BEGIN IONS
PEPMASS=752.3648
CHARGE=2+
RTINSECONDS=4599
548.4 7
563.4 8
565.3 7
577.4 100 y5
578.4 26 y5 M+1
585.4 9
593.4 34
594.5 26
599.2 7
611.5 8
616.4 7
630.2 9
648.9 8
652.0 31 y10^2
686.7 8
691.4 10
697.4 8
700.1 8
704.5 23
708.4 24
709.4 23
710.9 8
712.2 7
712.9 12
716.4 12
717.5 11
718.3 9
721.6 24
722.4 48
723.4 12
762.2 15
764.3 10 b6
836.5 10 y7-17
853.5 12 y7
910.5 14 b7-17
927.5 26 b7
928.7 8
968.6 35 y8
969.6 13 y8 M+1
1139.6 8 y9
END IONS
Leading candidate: NSYK[Carbamyl]DLYPYAAR
Probability: 80%
Could also be: [Carbamyl]-NSYKDLYPYAAR (confidence 5%)
Same sequence; the site is what is uncertain.
Neutral mass: 1502.715 Da

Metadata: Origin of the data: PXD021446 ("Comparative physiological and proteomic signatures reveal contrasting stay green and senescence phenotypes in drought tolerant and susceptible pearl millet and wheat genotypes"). Species listed for the study: Triticum aestivum and [Pennisetum] glaucum subsp. monodii. Sample conditions: extract: total protein, SDS-PAGE pre-fractionated, in-gel tryptic digest. The digestion used trypsin. MS2 spectra: CID, acquired on LTQ Orbitrap Elite. The fragment scans are low resolution (about ±0.5 m/z).